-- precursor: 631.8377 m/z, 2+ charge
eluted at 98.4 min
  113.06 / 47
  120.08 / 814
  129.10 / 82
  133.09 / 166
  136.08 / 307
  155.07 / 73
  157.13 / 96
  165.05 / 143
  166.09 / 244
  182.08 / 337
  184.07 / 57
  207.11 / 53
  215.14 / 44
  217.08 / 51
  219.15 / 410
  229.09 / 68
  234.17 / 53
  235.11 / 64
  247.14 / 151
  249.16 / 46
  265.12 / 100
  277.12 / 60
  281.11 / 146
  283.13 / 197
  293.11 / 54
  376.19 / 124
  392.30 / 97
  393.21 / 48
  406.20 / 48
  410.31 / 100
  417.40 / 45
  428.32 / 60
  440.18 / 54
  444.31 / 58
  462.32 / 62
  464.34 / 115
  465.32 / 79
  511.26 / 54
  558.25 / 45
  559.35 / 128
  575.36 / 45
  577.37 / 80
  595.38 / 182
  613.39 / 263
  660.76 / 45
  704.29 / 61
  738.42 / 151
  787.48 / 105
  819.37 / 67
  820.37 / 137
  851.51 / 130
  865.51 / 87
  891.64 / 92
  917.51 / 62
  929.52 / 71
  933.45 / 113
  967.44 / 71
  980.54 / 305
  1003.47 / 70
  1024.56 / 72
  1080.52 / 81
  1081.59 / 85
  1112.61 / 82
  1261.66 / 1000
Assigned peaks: y1 = 182.08, y2 = 283.13, b5 = 575.36, b6 = 738.42, b7 = 851.51, b8 = 980.54, b9 = 1081.59, y2-H2O = 265.12, y8-H2O = 1003.47, internal YLE = 406.20, internal SFYL = 511.26, F immonium = 120.08, Y immonium = 136.08
Putative peptide: KLVSFYLETY (99%)
Modifications: none | Monoisotopic mass: 1261.6594 Da | Matched intensity: 31% | Backbone bonds with an ion: 5 of 9 | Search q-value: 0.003 | From protein: Apoptosis-associated speck-like protein containing a CARD (PYCARD, Q9ULZ3) | Precursor neutral mass: 1261.661 Da | Order taken from the database: K1-F5

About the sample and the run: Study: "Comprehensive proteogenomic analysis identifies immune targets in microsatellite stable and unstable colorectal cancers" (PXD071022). The sample comes from Homo sapiens. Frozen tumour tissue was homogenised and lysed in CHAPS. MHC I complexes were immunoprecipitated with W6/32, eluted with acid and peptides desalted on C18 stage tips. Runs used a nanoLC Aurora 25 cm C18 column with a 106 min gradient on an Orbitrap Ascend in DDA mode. Sample details: material: primary tumor tissue (colon); clinical group: colorectal adenocarcinoma; extract: HLA class I peptides (W6/32 immunoprecipitation). Digestion: none; peptides measured without protease treatment. MS used: Orbitrap Ascend.